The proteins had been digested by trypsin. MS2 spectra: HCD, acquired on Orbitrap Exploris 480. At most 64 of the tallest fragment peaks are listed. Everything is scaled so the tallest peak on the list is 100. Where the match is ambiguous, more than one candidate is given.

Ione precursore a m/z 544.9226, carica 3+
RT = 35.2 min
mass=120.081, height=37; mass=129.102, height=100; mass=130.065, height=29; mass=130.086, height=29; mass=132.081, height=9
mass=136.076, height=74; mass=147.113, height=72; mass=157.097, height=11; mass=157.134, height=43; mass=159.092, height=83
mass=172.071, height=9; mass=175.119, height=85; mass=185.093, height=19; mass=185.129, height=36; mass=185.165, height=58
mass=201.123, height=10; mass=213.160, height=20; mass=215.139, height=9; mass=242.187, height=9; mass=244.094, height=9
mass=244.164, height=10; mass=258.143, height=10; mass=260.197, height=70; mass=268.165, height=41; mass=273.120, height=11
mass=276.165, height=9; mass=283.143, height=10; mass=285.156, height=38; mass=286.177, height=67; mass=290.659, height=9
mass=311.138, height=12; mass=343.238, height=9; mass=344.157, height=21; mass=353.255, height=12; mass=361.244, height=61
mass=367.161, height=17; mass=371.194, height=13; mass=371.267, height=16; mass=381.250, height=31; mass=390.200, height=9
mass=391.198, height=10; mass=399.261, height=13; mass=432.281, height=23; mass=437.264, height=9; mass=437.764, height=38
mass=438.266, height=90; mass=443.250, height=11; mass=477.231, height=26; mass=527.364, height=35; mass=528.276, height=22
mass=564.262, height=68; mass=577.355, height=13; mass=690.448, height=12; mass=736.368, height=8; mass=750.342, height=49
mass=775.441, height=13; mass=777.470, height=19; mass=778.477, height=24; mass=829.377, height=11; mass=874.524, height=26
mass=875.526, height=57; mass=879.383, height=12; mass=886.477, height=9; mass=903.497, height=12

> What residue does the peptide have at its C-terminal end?
K = lysine.

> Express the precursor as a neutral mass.
The expression (m/z − 1.00728) × 3 evaluates to 1631.746 Da.

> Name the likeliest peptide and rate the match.
- FKDVYTEWSSNEK [0.99]

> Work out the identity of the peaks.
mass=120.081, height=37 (imm. F); mass=129.102, height=100 (y1-18); mass=130.065, height=29 (n/a); mass=130.086, height=29 (y1-17); mass=132.081, height=9 (n/a)
mass=136.076, height=74 (imm. Y); mass=147.113, height=72 (y1); mass=157.097, height=11 (n/a); mass=157.134, height=43 (n/a); mass=159.092, height=83 (imm. W)
mass=172.071, height=9 (n/a); mass=175.119, height=85 (n/a); mass=185.093, height=19 (n/a); mass=185.129, height=36 (n/a); mass=185.165, height=58 (n/a)
mass=201.123, height=10 (n/a); mass=213.160, height=20 (n/a); mass=215.139, height=9 (n/a); mass=242.187, height=9 (n/a); mass=244.094, height=9 (n/a)
mass=244.164, height=10 (n/a); mass=258.143, height=10 (y2-18); mass=260.197, height=70 (n/a); mass=268.165, height=41 (n/a); mass=273.120, height=11 (n/a)
mass=276.165, height=9 (n/a); mass=283.143, height=10 (n/a); mass=285.156, height=38 (n/a); mass=286.177, height=67 (n/a); mass=290.659, height=9 (n/a)
mass=311.138, height=12 (n/a); mass=343.238, height=9 (n/a); mass=344.157, height=21 (n/a); mass=353.255, height=12 (n/a); mass=361.244, height=61 (n/a)
mass=367.161, height=17 (y6-17^2); mass=371.194, height=13 (n/a); mass=371.267, height=16 (n/a); mass=381.250, height=31 (n/a); mass=390.200, height=9 (y3)
mass=391.198, height=10 (b3); mass=399.261, height=13 (n/a); mass=432.281, height=23 (n/a); mass=437.264, height=9 (n/a); mass=437.764, height=38 (n/a)
mass=438.266, height=90 (n/a); mass=443.250, height=11 (n/a); mass=477.231, height=26 (y4); mass=527.364, height=35 (n/a); mass=528.276, height=22 (n/a)
mass=564.262, height=68 (y5); mass=577.355, height=13 (n/a); mass=690.448, height=12 (n/a); mass=736.368, height=8 (b6-18); mass=750.342, height=49 (y6)
mass=775.441, height=13 (n/a); mass=777.470, height=19 (n/a); mass=778.477, height=24 (n/a); mass=829.377, height=11 (n/a); mass=874.524, height=26 (n/a)
mass=875.526, height=57 (n/a); mass=879.383, height=12 (y7); mass=886.477, height=9 (n/a); mass=903.497, height=12 (n/a)

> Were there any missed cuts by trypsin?
The peptide has 1, after K2.

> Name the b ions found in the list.
b3.

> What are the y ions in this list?
y1, y3, y4, y5, y6 and y7.

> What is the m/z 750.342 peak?
What appears at m/z 750.342 is y6, namely the last 6 residues (WSSNEK), charge 1+.